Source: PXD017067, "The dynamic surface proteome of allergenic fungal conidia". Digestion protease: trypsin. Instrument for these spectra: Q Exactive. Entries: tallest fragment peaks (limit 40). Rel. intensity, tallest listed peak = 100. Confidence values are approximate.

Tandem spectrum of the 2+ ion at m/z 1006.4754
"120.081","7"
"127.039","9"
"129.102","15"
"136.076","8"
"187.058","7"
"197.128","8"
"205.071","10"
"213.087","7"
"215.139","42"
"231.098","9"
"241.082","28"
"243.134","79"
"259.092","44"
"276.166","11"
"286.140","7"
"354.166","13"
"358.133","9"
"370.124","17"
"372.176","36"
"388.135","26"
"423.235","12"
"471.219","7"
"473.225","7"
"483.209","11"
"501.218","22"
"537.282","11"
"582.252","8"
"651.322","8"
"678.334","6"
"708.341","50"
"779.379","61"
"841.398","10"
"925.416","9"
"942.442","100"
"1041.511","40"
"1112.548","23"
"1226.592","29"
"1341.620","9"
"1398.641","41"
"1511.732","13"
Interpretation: IEEELGDNAVYAGNNFRT
Assignment confidence: almost certain, 99%
Competing matches: n/a
Modifications: none
Formula: C86H130N24O32
Calculated mass: 2010.9283 Da
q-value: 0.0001
Observed mass: 2010.936 Da
Cleavage: one end was not made by the enzyme
Residues whose order the peaks leave open: I1-E2, R17-T18
Assigned peaks: 120.081 Imm-F | 136.076 Imm-Y | 215.139 a2 | 231.098 EE-28 internal | 241.082 EE-18 internal | 243.134 b2 | 259.092 EE internal | 276.166 y2 | 286.140 LGD internal | 354.166 b3-18 | 358.133 GDNA internal | 370.124 EEE-18 internal | 372.176 b3 | 388.135 EEE internal | 423.235 y3 | 473.225 a4 | 483.209 b4-18 | 501.218 b4 | 537.282 y4 | 651.322 y5 | 708.341 y6 | 779.379 y7 | 925.416 y8-17 | 942.442 y8 | 1041.511 y9 | 1112.548 y10 | 1226.592 y11 | 1341.620 y12 | 1398.641 y13 | 1511.732 y14